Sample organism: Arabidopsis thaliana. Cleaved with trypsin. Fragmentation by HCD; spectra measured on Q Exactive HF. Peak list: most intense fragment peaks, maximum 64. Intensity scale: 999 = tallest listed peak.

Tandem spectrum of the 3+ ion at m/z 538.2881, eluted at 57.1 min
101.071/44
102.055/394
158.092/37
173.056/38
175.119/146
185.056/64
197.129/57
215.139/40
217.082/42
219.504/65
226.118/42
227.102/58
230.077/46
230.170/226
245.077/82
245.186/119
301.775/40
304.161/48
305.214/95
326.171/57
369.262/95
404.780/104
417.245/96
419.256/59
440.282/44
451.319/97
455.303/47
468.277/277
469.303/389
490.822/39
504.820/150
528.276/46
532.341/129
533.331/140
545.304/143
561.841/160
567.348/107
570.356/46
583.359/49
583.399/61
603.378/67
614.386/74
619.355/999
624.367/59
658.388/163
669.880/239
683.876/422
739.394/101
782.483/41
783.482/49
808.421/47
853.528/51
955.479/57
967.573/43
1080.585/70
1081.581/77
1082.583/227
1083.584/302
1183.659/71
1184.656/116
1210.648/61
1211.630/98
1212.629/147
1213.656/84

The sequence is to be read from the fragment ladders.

With a charge of 3+, the precursor at m/z 538.2881 amounts to 1611.842 Da as a neutral molecule.

y ladder, read from the C-terminal end, beginning with water plus a proton (19.018):
y1 175.119: +156.101 = R
y2 304.161: +129.042 = E
y3 417.245: +113.084 = L/I
y4 545.304: +128.059 = Q
y5 658.388: +113.084 = L/I
Going from the last y ion to the whole peptide (MH+): 954.46 = a gap, not read here

b ladder, read from the N-terminal end, beginning with a proton (1.007):
b1 468.277: +467.270 = Y with the terminal +304.21
b2 567.348: +99.071 = V
b3 624.367: +57.019 = G
b4 739.394: +115.027 = D

Between the cleavages of b 739.394 and y 658.388, by the precursor mass: 216.08 = a gap that could be D + T, or E + S

From these steps alone: [TMTpro]-YVGD<gap 216.08>LQLER. Each L may be isoleucine.

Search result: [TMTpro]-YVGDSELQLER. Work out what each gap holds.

SE weighs 216.075, for the gap of 216.08.
Its calculated mass is 1611.843 Da, and the precursor gives 1611.842.

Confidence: firm
Fragment annotation: {"Imm-E": 102.055, "b1": 468.277, "y5": 658.388, "y1": 175.119, "y4": 545.304, "b2": 567.348, "b4": 739.394, "y3": 417.245, "whole tag": 305.214, "b3": 624.367, "y2": 304.161, "b5-H2O": 808.421, "y4-NH3": 528.276, "a1": 440.282, "Imm-Q": 101.071, "y1-NH3": 158.092}